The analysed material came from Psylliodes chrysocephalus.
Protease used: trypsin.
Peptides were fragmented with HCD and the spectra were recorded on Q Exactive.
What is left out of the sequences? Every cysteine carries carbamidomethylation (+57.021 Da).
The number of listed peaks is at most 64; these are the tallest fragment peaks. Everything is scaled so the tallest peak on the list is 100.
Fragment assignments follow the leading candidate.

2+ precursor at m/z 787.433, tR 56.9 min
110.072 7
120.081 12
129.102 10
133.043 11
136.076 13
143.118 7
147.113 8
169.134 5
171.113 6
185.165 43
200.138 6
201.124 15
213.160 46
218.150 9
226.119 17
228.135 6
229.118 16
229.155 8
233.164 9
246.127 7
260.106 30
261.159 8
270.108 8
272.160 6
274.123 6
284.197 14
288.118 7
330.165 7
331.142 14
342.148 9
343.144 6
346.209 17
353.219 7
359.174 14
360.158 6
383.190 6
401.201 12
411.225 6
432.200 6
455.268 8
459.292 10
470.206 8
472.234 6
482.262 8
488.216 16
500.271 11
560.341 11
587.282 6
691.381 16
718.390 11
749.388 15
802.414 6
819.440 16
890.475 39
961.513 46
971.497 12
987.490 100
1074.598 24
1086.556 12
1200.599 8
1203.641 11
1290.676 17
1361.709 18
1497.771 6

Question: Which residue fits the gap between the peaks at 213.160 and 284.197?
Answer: The peaks are 71.037 apart, matching alanine (A) with residue mass 71.037.

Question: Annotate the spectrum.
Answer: 147.113 [y1]; 218.150 [y2]; 346.209 [y4]; 459.292 [y5]; 560.341 [y6]; 691.381 [y7]; 819.440 [y8]; 890.475 [y9]; 961.513 [y10]; 1074.598 [y11]; 1203.641 [y12]; 1290.676 [y13]; 1361.709 [y14]; 213.160 [b2]; 284.197 [b3]; 500.271 [b5]; 129.102 [y1-H2O]; 200.138 [y2-H2O]; 201.124 [y2-NH3]; 272.160 [y3-NH3]; 802.414 [y8-NH3]; 353.219 [b4-H2O]; 482.262 [b5-H2O]; 185.165 [a2]; 143.118 [LG-CO internal]; 171.113 [LG internal]; 260.106 [QM internal]; 270.108 [ASE-H2O internal]; 288.118 [ASE internal]; 330.165 [SEL internal]; 331.142 [AQM internal]; 401.201 [LASE internal]

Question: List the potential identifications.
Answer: VLASELAAQMTLGAAK
Chance of being right: 99%
Close rivals: none

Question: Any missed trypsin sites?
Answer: No.

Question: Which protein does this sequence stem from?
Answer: Pyrroline-5-carboxylate reductase (PSYICH_LOCUS10584, A0A9P0GH33), residues 210 to 225.

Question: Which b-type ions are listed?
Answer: b2, b3 and b5.

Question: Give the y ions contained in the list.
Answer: y1, y2, y4, y5, y6, y7, y8, y9, y10, y11, y12, y13 and y14.